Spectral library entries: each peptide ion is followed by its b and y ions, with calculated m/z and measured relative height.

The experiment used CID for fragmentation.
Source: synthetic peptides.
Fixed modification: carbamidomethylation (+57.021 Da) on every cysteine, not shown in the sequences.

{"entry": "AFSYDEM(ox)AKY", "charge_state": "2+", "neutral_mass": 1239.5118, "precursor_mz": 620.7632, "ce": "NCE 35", "peaks": [[182.081, 70, "y1"], [219.113, 170, "b2"], [306.145, 80, "b3"], [310.176, 110, "y2"], [329.149, 20, "y5^2"], [381.213, 50, "y3"], [468.194, 40, "y7^2"], [469.208, 40, "b4"], [511.710, 290, "y8^2"], [528.249, 190, "y4"], [530.226, 440, "b9^2"], [584.235, 270, "b5"], [585.245, 240, "y9^2"], [657.291, 150, "y5"], [713.278, 100, "b6"], [772.318, 260, "y6"], [860.313, 80, "b7"], [931.350, 310, "b8"], [935.382, 250, "y7"], [1022.414, 999, "y8"], [1059.445, 599, "b9"]]}

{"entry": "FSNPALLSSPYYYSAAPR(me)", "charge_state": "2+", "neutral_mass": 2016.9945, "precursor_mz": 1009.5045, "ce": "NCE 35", "peaks": [[349.151, 10, "b3"], [357.224, 30, "y3"], [428.262, 20, "y4"], [515.294, 60, "y5"], [517.241, 20, "b5"], [551.272, 30, "y9^2"], [594.788, 10, "y10^2"], [630.325, 120, "b6"], [678.357, 80, "y6"], [743.409, 240, "b7"], [751.388, 20, "y13^2"], [830.441, 150, "b8"], [835.433, 539, "y15^2"], [841.420, 40, "y7"], [892.454, 40, "y16^2"], [917.473, 180, "b9"], [935.970, 30, "y17^2"], [1101.536, 909, "y9"], [1177.589, 20, "b11"], [1188.568, 569, "y10"], [1275.600, 999, "y11"], [1340.652, 40, "b12"], [1388.684, 470, "y12"], [1501.769, 100, "y13"], [1503.715, 30, "b13"], [1590.747, 20, "b14"], [1669.858, 30, "y15"], [1732.822, 60, "b16"]]}

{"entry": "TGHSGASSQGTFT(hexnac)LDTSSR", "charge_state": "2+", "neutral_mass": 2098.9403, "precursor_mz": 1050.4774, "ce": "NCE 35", "peaks": [[349.183, 20, "y3"], [383.167, 20, "b4"], [440.189, 20, "b5"], [450.231, 280, "y4"], [511.226, 80, "b6"], [565.258, 100, "y5"], [598.258, 70, "b7"], [678.342, 80, "y6"], [685.290, 60, "b8"], [795.368, 50, "y13^2"], [813.349, 160, "b9"], [870.370, 999, "b10"], [919.906, 20, "b17^2"], [963.422, 20, "b18^2"], [971.418, 410, "b11"], [982.469, 70, "y7"], [1118.486, 90, "b12"], [1129.537, 30, "y8"], [1230.585, 30, "y9"], [1287.606, 90, "y10"], [1415.665, 30, "y11"], [1422.613, 20, "b13"], [1502.697, 50, "y12"], [1535.697, 10, "b14"], [1589.729, 60, "y13"], [1650.724, 70, "b15"], [1717.787, 30, "y15"], [1804.820, 40, "y16"]]}

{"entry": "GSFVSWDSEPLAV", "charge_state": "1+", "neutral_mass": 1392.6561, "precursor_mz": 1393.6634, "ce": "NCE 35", "peaks": [[399.260, 20, "y4"], [478.230, 10, "b5"], [528.303, 10, "y5"], [615.335, 20, "y6"], [730.362, 20, "y7"], [779.336, 100, "b7"], [866.368, 30, "b8"], [916.441, 70, "y8"], [995.411, 869, "b9"], [1003.473, 110, "y9"], [1092.463, 20, "b10"], [1102.542, 20, "y10"], [1205.547, 300, "b11"], [1249.610, 40, "y11"], [1276.584, 999, "b12"]]}

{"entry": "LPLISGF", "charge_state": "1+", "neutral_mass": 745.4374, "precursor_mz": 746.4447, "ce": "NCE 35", "peaks": [[211.144, 20, "b2"], [310.140, 20, "y3"], [324.228, 769, "b3"], [423.224, 150, "y4"], [437.312, 430, "b4"], [524.344, 390, "b5"], [536.308, 30, "y5"], [581.366, 999, "b6"], [633.361, 340, "y6"]]}

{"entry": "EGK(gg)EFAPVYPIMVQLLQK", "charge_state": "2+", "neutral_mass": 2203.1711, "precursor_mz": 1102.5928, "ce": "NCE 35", "peaks": [[388.255, 10, "y3"], [429.209, 30, "b3"], [501.340, 30, "y4"], [558.252, 30, "b4"], [629.398, 50, "y5"], [673.343, 10, "b11^2"], [705.320, 30, "b5"], [728.466, 40, "y6"], [776.357, 250, "b6"], [788.397, 10, "b13^2"], [859.507, 40, "y7"], [965.511, 10, "b16^2"], [972.591, 80, "y8"], [1009.561, 40, "y16^2"], [1038.072, 30, "y17^2"], [1069.644, 330, "y9"], [1135.542, 110, "b9"], [1232.595, 180, "b10"], [1331.776, 30, "y11"], [1345.679, 30, "b11"], [1428.828, 999, "y12"], [1476.719, 10, "b12"], [1499.865, 180, "y13"], [1575.788, 10, "b13"], [1646.934, 80, "y14"], [1775.976, 30, "y15"], [1930.014, 20, "b16"]]}

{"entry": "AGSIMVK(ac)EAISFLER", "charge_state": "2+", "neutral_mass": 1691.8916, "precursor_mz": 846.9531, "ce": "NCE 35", "peaks": [[304.162, 80, "y2"], [329.182, 20, "b4"], [417.246, 160, "y3"], [418.237, 30, "y7^2"], [460.222, 30, "b5"], [559.291, 60, "b6"], [564.314, 420, "y4"], [565.300, 140, "b11^2"], [617.346, 10, "y10^2"], [651.346, 999, "y5"], [682.866, 30, "y11^2"], [729.396, 100, "b7"], [739.408, 40, "y12^2"], [764.430, 310, "y6"], [782.924, 30, "y13^2"], [835.467, 210, "y7"], [858.439, 30, "b8"], [929.476, 190, "b9"], [964.510, 320, "y8"], [1042.560, 450, "b10"], [1129.592, 150, "b11"], [1134.615, 370, "y9"], [1233.684, 190, "y10"], [1276.661, 30, "b12"], [1364.724, 110, "y11"], [1389.745, 70, "b13"], [1518.787, 30, "b14"]]}

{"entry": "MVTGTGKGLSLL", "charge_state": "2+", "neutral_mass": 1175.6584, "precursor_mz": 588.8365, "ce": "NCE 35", "peaks": [[231.116, 239, "b2"], [245.186, 152, "y2"], [315.713, 22, "y6^2"], [332.218, 228, "y3"], [344.224, 22, "y7^2"], [389.185, 33, "b4"], [394.747, 22, "y8^2"], [423.231, 22, "b9^2"], [445.302, 98, "y4"], [466.747, 87, "b10^2"], [473.782, 315, "y10^2"], [490.233, 130, "b5"], [502.324, 76, "y5"], [523.316, 999, "y11^2"], [547.254, 76, "b6"], [630.419, 43, "y6"], [675.349, 76, "b7"], [687.440, 315, "y7"], [732.371, 54, "b8"], [788.488, 119, "y8"], [845.509, 565, "y9"], [932.487, 282, "b10"], [946.557, 923, "y10"], [1045.571, 185, "b11"]]}